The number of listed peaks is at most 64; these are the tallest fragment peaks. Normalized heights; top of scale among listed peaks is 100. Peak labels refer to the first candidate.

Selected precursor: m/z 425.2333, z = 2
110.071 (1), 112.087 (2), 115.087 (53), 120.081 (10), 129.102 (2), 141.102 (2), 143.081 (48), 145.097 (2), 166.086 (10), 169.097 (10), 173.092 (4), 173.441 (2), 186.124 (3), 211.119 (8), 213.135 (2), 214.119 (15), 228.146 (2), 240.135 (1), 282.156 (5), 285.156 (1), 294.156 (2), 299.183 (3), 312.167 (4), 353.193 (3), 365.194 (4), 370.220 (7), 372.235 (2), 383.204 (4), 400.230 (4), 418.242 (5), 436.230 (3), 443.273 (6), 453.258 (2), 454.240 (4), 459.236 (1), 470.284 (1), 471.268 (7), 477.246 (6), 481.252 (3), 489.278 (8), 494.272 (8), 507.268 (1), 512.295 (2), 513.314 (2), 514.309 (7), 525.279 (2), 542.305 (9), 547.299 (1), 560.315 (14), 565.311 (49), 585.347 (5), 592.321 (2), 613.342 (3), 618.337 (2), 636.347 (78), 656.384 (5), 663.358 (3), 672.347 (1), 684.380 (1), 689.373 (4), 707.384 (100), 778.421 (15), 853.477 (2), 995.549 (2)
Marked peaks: [(112.09, "imm(R-17)"), (115.09, "a2"), (120.08, "imm(F)"), (143.08, "b2"), (145.10, "internal TA-28"), (166.09, "y1"), (173.09, "internal TA"), (186.12, "a3"), (214.12, "b3"), (228.15, "internal AR"), (285.16, "b4"), (299.18, "internal AAR"), (370.22, "internal AAAR"), (400.23, "internal AART"), (477.25, "y4-17"), (494.27, "y4"), (512.30, "b6"), (547.30, "y5-18"), (565.31, "y5"), (585.35, "a7"), (613.34, "b7"), (618.34, "y6-18"), (636.35, "y6"), (656.38, "a8"), (684.38, "b8"), (689.37, "y7-18"), (707.38, "y7"), (778.42, "y8")]
Best match: AAAAARTAF - 0.99
Chemical formula: C37H60N12O11; Precursor error: +1.9 ppm; Protein match: Melanoma-associated antigen D4 (MAGED4, Q96JG8); Location: 120-128; Species: Homo sapiens; Neutral mass: 848.452 Da

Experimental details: Sampled organism(s): Homo sapiens. The peptides were measured without protease digestion. Which instrument? Orbitrap Fusion.